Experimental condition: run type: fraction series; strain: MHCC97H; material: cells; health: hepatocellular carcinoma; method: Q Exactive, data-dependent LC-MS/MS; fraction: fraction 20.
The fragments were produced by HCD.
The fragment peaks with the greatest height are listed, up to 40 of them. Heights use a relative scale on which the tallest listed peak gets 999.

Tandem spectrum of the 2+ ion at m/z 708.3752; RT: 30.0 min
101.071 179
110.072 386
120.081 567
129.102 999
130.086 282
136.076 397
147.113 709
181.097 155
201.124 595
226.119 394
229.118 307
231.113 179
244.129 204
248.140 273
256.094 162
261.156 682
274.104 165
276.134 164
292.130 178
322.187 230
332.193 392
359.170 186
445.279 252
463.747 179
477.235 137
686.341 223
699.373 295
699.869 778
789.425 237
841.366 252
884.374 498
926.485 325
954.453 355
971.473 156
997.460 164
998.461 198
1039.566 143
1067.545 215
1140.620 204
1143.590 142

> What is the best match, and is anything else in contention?
QFTLHC(+57.02)ALLANK (99%)

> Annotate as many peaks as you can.
147.11 [y1], 261.16 [y2], 332.19 [y3], 445.28 [y4], 789.43 [y7], 926.49 [y8], 463.75 [y8++], 1039.57 [y9], 1140.62 [y10], 276.13 [b2], 971.47 [b8], 129.10 [y1-H2O], 130.09 [y1-NH3], 244.13 [y2-NH3], 359.17 [b3-H2O], 841.37 [b7-NH3], 954.45 [b8-NH3], 477.24 [b8-H2O++], 1067.55 [b9-NH3], 101.07 [a1], 248.14 [a2], 699.37 [precursor-H2O++], 699.87 [precursor-NH3++], 110.07 [immonium H], 120.08 [immonium F]

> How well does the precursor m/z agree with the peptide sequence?
Calculated m/z 708.3768 implies an error of -2.3 ppm.

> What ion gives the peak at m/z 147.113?
m/z 147.113 is due to y1, that is, the last residue (K), charge 1+.